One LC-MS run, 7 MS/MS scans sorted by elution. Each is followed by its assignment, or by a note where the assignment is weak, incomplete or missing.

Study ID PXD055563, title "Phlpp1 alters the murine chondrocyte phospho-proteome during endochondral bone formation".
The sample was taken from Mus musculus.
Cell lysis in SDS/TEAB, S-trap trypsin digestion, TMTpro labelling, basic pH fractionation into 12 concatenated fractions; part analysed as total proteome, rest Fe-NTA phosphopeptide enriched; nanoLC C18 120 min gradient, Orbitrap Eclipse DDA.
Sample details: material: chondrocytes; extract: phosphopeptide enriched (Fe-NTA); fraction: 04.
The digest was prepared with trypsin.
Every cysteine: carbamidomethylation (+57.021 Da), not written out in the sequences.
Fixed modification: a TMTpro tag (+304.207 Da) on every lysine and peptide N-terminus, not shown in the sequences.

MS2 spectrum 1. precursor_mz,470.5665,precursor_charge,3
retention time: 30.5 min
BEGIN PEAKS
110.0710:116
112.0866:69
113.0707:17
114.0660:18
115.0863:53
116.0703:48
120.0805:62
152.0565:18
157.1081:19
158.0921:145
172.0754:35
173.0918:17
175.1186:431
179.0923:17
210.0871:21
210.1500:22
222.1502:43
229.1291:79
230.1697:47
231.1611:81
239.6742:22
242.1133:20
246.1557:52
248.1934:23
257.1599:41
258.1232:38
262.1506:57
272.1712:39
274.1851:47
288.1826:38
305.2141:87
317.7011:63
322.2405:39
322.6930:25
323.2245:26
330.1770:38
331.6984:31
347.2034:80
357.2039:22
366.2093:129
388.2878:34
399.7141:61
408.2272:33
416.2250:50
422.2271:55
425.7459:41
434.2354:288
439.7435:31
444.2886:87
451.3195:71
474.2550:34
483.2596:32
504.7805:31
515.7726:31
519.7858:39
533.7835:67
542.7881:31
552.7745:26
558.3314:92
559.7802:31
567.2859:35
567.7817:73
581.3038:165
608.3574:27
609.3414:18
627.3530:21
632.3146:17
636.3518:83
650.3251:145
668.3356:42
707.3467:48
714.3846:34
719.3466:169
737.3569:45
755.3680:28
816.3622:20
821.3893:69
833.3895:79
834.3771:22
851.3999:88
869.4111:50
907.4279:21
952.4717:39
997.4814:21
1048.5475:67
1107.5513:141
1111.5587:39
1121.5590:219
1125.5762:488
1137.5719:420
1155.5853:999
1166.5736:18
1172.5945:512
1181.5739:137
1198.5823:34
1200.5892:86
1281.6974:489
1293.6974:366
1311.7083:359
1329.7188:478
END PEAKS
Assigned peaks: {"y1 +R": 175.1186, "y2 +A": 246.1557, "y3 +T": 347.2034, "y4 +S": 434.2354, "y5 +F": 581.3038, "y6 +S": 668.3356, "b1^2+ +R": 231.1611, "b2^2+ +N": 288.1826, "y1-H2O": 157.1081, "y1-NH3": 158.0921, "y2-NH3": 229.1291, "y3-NH3": 330.1770, "y4-H2O": 416.2250, "y6-H2O": 650.3251, "y7-H3PO4": 737.3569, "y8-H3PO4": 851.3999, "b2-NH3": 558.3314, "b3-H3PO4^2+": 322.6930, "b4-H3PO4^2+": 366.2093, "b5-H3PO4^2+": 439.7435, "b6-H3PO4^2+": 483.2596, "b7-H3PO4^2+": 533.7835, "R-NH3 immonium": 112.0866, "F immonium": 120.0805, "whole tag": 305.2141}
Ranking:
1. RNS(ph)SFSTAR - about even, 60%
2. RNSS(ph)FSTAR - about even, 40%
The peaks do not settle the modification site.
Organism: Mus musculus
Neutral mass: 1408.678 Da

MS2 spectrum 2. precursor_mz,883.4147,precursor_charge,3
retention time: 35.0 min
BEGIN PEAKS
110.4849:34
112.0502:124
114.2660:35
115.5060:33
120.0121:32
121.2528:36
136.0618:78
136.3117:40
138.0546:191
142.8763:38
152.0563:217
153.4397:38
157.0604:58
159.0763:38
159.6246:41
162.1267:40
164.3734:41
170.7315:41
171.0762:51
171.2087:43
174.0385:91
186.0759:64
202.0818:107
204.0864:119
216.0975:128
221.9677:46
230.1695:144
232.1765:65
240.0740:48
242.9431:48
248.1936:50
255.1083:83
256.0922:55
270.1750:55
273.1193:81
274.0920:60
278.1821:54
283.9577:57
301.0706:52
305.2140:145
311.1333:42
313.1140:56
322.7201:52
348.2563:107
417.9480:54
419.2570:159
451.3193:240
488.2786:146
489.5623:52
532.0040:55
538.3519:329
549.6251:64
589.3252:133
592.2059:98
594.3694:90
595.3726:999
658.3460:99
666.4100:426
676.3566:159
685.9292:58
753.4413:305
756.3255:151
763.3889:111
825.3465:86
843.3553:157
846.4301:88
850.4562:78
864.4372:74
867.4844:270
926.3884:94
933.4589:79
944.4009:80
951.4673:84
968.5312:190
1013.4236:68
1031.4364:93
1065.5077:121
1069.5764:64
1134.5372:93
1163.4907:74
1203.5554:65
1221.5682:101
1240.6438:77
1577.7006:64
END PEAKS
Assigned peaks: {"y1 +K": 451.3193, "y2 +S": 538.3519, "y3 +G": 595.3726, "y4 +A": 666.4100, "y5 +S": 753.4413, "y6 +N": 867.4844, "y7 +T": 968.5312, "y8 +T": 1069.5764, "y10 +GN": 1240.6438, "b1 +N": 419.2570, "b8": 1163.4907, "y6-NH3": 850.4562, "b2-H3PO4": 488.2786, "b3-H3PO4": 589.3252, "b4-H3PO4": 676.3566, "b4-H2O": 756.3255, "b5-H3PO4": 763.3889, "b5-H2O": 843.3553, "b6-H3PO4": 864.4372, "b6-H2O": 944.4009, "b7-H3PO4": 951.4673, "b7-H2O": 1031.4364, "b8-H3PO4": 1065.5077, "internal SA": 159.0763, "internal SN": 202.0818, "internal NT": 216.0975, "internal GNT-H2O": 255.1083, "internal GNT": 273.1193, "whole tag": 305.2140}
Ranking:
1. NS(ph)TSSTSNSSAGNTTNSAGSK - highly likely, 90%
2. NST(ph)SSTSNSSAGNTTNSAGSK - less likely, 5%
The peaks do not settle the modification site.
Mods: phosphorylation on S2
Matched intensity: 57%
Organism: Mus musculus
Neutral mass: 2647.222 Da
Order not fixed by the main ion series: S2-N8, S9-A11, G12-N13

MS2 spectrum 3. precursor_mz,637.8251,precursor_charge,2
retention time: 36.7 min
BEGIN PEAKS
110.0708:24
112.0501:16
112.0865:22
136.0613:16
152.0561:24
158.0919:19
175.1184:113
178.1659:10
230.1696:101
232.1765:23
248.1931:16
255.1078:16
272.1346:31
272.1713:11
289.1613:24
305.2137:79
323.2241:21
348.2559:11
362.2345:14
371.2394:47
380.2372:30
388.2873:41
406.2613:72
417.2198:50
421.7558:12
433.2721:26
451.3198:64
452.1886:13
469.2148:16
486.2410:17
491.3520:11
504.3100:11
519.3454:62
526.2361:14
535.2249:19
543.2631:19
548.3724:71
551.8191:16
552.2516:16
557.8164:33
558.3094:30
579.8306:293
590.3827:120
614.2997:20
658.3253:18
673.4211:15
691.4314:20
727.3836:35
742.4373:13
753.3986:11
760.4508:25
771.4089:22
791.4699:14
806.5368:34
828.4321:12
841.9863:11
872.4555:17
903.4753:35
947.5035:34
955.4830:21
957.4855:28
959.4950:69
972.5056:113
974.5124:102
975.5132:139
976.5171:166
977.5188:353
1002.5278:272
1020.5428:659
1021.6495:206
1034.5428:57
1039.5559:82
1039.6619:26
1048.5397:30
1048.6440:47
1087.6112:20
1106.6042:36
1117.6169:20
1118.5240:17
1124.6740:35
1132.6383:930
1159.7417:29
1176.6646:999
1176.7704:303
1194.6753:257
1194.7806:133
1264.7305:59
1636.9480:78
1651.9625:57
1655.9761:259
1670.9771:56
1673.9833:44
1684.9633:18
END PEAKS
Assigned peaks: {"y1 +R": 175.1184, "y2 +N": 289.1613, "y3 +Q": 417.2198, "b1 +T": 406.2613, "b2 +I": 519.3454, "b3 +A": 590.3827, "b4 +T": 691.4314, "y1-NH3": 158.0919, "y2-NH3": 272.1346, "y4-H3PO4": 486.2410, "y6-H3PO4": 658.3253, "y7-H3PO4": 771.4089, "b4-H2O": 673.4211, "b5-H3PO4": 760.4508, "a2": 491.3520, "R-NH3 immonium": 112.0865, "whole tag": 305.2137}
Ranking:
1. TIATS(ph)QNR - highly likely, 90%
Mods: phosphorylation on S5
Matched intensity: 9%
Organism: Mus musculus
Neutral mass: 1273.636 Da
Order not fixed by the main ion series: none

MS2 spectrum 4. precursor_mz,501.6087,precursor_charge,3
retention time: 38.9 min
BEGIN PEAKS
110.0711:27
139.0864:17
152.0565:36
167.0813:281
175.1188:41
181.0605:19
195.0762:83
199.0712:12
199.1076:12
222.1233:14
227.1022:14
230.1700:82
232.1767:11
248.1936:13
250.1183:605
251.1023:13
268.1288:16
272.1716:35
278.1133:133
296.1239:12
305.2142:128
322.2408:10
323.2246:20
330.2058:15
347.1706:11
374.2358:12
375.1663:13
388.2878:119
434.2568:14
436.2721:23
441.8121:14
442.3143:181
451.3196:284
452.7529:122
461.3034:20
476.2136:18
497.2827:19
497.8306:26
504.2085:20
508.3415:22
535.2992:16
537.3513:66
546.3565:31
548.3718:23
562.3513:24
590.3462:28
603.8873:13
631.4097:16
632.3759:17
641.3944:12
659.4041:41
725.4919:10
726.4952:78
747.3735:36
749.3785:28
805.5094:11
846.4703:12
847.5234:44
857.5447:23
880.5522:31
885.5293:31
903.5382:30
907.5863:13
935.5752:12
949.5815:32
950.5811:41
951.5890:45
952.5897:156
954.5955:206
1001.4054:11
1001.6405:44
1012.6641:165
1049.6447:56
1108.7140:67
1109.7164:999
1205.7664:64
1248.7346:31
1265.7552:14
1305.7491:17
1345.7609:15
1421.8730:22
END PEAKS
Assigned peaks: {"y1 +K": 451.3196, "y3 +T(ph)D": 747.3735, "b3 +ASV": 562.3513, "b4 +P": 659.4041, "b4-H2O": 641.3944, "a4": 631.4097, "whole tag": 305.2142}
Ranking:
1. ASVPPT(ph)DK - highly likely, 90%
Mods: phosphorylation on T6
Matched intensity: 10%
Organism: Mus musculus
Neutral mass: 1501.804 Da
Order not fixed by the main ion series: A1-V3, T6-D7

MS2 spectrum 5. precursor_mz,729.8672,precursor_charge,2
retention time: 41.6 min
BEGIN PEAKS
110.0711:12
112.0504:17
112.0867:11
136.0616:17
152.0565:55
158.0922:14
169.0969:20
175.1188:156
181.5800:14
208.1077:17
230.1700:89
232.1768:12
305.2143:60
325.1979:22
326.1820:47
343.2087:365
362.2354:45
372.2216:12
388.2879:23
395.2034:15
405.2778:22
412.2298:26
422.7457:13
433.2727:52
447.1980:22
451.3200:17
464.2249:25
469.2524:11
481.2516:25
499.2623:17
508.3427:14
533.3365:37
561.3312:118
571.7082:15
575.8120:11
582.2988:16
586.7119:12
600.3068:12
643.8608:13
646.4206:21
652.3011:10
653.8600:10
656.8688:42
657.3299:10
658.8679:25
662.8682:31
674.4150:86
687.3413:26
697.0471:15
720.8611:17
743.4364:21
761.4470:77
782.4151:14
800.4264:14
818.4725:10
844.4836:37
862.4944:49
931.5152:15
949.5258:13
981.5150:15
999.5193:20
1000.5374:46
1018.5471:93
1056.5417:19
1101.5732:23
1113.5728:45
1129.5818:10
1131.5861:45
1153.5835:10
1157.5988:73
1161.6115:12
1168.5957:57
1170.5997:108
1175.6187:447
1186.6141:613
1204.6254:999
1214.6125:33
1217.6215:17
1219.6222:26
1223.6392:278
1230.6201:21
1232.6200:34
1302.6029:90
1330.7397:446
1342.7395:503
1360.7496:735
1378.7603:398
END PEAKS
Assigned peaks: {"y1 +R": 175.1188, "y3 +PA": 343.2087, "b1 +G": 362.2354, "b2 +A": 433.2727, "b3 +Q": 561.3312, "b4 +L": 674.4150, "b5 +S": 761.4470, "b6 +T": 862.4944, "b7 +S": 949.5258, "y1-NH3": 158.0922, "y3-H2O": 325.1979, "y3-NH3": 326.1820, "y4-H3PO4": 412.2298, "y5-H3PO4": 499.2623, "y6-H3PO4": 600.3068, "y7-H3PO4": 687.3413, "y8-H3PO4": 800.4264, "y10-H3PO4": 999.5193, "b5-H2O": 743.4364, "b6-H2O": 844.4836, "b7-H2O": 931.5152, "b8-H3PO4": 1018.5471, "a2": 405.2778, "a3": 533.3365, "a4": 646.4206, "prec-H2O^2+": 720.8611, "R-NH3 immonium": 112.0867, "whole tag": 305.2143}
Ranking:
1. GAQLSTSS(ph)PAR - almost certain, 99%
Mods: phosphorylation on S8
Matched intensity: 21%
Organism: Mus musculus
Neutral mass: 1457.720 Da
Order not fixed by the main ion series: P9-A10

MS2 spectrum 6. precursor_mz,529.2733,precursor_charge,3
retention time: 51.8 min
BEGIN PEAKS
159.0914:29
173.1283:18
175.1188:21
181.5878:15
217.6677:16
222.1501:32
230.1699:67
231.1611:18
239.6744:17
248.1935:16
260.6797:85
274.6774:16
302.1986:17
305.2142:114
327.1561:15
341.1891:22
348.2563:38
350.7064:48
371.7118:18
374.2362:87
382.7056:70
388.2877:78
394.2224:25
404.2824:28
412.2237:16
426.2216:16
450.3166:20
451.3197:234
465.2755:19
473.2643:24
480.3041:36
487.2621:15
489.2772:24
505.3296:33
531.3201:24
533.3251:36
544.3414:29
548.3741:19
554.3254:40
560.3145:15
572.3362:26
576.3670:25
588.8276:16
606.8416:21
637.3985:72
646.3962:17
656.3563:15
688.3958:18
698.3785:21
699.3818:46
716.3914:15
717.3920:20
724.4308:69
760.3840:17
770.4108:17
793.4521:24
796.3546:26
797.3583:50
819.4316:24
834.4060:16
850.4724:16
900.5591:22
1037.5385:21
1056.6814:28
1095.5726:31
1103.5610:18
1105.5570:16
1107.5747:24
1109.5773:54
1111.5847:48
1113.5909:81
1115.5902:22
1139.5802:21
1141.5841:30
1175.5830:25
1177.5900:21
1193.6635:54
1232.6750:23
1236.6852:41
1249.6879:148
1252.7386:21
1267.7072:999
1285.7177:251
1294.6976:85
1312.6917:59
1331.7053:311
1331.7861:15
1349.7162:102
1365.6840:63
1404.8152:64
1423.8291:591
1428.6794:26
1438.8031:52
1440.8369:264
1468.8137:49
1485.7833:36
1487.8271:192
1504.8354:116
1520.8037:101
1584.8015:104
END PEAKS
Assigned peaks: {"y1 +K": 451.3197, "y2 +W": 637.3985, "y3 +S": 724.4308, "b1^2+ +R": 231.1611, "b2^2+ +S": 274.6774, "y4-H3PO4": 793.4521, "b2-NH3": 531.3201, "b4-H3PO4^2+": 382.7056, "b5-H3PO4^2+": 426.2216, "W immonium": 159.0914, "whole tag": 305.2142}
Ranking:
1. RSM(ox)S(ph)SWK - highly likely, 90%
Mods: oxidation on M3 and phosphorylation on S4
Matched intensity: 11%
Organism: Mus musculus
Neutral mass: 1584.798 Da
Order not fixed by the main ion series: M3-S4

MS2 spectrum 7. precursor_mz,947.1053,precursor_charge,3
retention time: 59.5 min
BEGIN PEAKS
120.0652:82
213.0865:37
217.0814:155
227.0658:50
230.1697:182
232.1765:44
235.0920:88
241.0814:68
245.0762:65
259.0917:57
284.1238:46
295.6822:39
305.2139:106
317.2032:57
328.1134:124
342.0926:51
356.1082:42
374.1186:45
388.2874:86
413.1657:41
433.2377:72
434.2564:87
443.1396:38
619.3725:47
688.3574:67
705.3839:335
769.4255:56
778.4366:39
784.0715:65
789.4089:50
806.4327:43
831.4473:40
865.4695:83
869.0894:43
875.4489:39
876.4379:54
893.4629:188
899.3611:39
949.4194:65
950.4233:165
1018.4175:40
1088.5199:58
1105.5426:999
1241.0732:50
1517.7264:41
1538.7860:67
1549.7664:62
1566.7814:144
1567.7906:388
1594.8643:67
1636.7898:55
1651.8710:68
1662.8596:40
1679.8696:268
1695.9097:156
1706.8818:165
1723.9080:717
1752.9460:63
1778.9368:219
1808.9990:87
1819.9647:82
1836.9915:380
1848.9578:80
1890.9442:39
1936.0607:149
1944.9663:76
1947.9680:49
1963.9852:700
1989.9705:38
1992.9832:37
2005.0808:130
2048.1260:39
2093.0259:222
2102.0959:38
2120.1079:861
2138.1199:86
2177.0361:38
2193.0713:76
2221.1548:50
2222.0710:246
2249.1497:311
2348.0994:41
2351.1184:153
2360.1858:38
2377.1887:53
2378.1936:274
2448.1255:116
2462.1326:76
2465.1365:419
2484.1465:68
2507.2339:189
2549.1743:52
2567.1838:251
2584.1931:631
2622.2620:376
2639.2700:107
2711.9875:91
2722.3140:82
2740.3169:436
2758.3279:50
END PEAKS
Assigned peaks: {"y1 +T": 120.0652, "y2 +D": 235.0920, "b1 +E": 434.2564, "b2^2+ +R": 295.6822, "b3 +D": 705.3839, "b4 +T": 806.4327, "b5 +S": 893.4629, "b7 +PD": 1105.5426, "b8^2+ +K": 769.4255, "b9 +G": 1594.8643, "b10 +E": 1723.9080, "b11 +L": 1836.9915, "b12 +V": 1936.0607, "y2-H2O": 217.0814, "y9-H3PO4": 1018.4175, "y12-H3PO4": 1636.7898, "b3-NH3": 688.3574, "b4-NH3": 789.4089, "b5-H2O": 875.4489, "b5-NH3": 876.4379, "b7-NH3": 1088.5199, "b10-NH3": 1706.8818, "b11-NH3": 1819.9647, "b13-H3PO4": 2005.0808, "b14-H3PO4": 2120.1079, "b15-H3PO4": 2249.1497, "b16-H3PO4": 2378.1936, "b17-H3PO4": 2507.2339, "b18-H3PO4": 2622.2620, "a4": 778.4366, "a5": 865.4695, "a10": 1695.9097, "a11": 1808.9990, "internal PD": 213.0865, "internal DE-H2O": 227.0658, "internal EE-H2O": 241.0814, "internal DE": 245.0762, "internal EE": 259.0917, "internal DEE-H2O": 356.1082, "internal DEE": 374.1186, "internal KGE": 619.3725, "internal PDKGE": 831.4473, "whole tag": 305.2139}
Ranking:
1. ERDTSPDKGELVS(ph)DEEEDT - almost certain, 99%
Mods: phosphorylation on S13
Matched intensity: 50%
Organism: Mus musculus
Neutral mass: 2838.294 Da
Order not fixed by the main ion series: P6-D7, S13-E17